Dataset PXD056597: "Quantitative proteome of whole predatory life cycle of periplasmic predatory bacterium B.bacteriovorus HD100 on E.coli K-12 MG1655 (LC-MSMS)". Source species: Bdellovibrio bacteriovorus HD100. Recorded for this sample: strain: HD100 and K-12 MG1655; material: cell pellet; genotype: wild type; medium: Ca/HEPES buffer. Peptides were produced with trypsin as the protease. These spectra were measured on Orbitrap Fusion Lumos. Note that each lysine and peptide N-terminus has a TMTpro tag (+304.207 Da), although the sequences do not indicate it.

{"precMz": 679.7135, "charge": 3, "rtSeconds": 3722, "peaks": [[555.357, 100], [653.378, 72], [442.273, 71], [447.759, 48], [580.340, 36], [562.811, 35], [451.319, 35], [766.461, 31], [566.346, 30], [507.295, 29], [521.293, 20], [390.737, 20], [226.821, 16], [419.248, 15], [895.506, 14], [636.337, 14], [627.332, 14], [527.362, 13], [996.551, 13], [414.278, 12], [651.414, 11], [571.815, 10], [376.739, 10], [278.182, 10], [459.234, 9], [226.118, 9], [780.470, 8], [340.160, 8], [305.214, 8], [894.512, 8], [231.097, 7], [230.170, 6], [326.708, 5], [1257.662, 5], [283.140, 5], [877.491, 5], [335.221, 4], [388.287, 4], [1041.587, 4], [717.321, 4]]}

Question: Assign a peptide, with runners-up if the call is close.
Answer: HLPQGGFTELSDK
Confidence in the match: almost certain, 99%
Could also be: none found

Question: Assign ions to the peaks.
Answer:
555.36  b2
653.38  y3
442.27  b1
447.76  b6²⁺
562.81  b8-H2O²⁺
451.32  y1
766.46  y4
566.35  y2
521.29  b7²⁺
390.74  b4²⁺
419.25  b5²⁺
895.51  y5
636.34  b9²⁺
627.33  b9-H2O²⁺
527.36  a2
996.55  y6
414.28  a1
571.82  b8²⁺
278.18  b2²⁺
226.12  internal PQ
780.47  b4
340.16  internal PQGG
305.21  intact tag
894.51  b6
231.10  internal TE
326.71  b3²⁺
1257.66  y9
283.14  internal PQG
877.49  b6-NH3
1041.59  b7

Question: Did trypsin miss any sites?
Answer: No.